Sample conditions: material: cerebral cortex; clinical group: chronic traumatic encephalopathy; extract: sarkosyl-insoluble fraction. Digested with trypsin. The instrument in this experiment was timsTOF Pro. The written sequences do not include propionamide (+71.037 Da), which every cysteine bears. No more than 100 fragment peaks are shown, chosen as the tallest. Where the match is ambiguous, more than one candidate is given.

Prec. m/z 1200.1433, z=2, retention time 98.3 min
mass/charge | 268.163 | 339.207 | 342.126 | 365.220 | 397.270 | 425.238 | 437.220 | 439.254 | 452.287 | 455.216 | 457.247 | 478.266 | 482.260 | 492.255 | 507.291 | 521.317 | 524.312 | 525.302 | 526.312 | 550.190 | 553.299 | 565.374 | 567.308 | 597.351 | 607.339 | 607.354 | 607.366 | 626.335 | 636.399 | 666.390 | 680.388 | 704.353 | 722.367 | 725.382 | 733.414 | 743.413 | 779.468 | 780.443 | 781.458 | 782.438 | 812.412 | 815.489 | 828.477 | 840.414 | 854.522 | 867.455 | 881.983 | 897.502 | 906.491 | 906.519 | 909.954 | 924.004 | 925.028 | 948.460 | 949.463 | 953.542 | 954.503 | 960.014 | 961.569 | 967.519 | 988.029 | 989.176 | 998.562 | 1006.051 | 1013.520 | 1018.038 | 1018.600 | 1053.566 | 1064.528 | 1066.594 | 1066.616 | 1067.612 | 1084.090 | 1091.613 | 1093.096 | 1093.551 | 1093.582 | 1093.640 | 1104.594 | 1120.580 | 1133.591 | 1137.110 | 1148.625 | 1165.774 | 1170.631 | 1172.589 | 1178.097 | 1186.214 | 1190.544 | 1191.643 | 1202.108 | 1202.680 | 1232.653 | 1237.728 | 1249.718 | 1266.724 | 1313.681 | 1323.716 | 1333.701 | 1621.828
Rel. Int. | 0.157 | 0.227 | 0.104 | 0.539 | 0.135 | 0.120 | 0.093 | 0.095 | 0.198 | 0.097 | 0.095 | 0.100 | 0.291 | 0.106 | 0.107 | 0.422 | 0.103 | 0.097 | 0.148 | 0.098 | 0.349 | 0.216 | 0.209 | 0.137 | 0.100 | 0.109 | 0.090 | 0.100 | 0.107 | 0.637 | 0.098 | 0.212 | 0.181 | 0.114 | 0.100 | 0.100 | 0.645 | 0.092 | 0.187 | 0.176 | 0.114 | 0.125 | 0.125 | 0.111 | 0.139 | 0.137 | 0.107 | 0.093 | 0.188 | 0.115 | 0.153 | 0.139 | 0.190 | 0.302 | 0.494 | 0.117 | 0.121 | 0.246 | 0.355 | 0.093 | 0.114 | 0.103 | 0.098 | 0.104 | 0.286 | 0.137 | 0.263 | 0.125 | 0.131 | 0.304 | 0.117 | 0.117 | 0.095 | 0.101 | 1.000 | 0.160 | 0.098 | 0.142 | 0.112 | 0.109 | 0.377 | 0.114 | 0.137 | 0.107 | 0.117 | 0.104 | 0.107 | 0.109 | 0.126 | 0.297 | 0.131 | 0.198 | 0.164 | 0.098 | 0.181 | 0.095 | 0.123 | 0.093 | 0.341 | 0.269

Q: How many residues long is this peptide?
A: The peptide has 22 residues.

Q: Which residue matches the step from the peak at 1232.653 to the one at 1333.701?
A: The two peaks differ by 101.048; this matches threonine (T), residue mass 101.048.

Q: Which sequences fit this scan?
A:
1. DVPIGAIICITVGKPEDIEAFK - very strong

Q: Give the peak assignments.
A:
365.220  y3+
607.339  y5+
722.367  y6+
948.460  y8+
1133.591  y10+
1232.653  y11+
1333.701  y12+
867.455  y15++
924.004  y16++
988.029  y18++
1093.096  y20++
425.238  b4+
482.260  b5+
553.299  b6+
666.390  b7+
779.468  b8+
1066.594  b10+
1266.724  b12+
1323.716  b13+
1018.038  b19++
1053.566  b20++
704.353  y6-H2O+
1084.090  y20-H2O++
525.302  a6+
1191.643  prec-NH3++
268.163  internal-PIG
452.287  internal-PIGAI
455.216  internal-PEDI
565.374  internal-PIGAII

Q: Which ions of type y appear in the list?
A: y3, y5, y6, y8, y10, y11, y12, y15, y16, y18 and y20.

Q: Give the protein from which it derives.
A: Dihydrolipoyllysine-residue acetyltransferase component of pyruvate dehydrogenase complex, mitochondrial (DLAT, P10515), residues 156 to 177.

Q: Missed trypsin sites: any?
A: It has none.

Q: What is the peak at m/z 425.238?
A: mz=425.238; ion=b4+; description=the first 4 residues (DVPI), charge 1+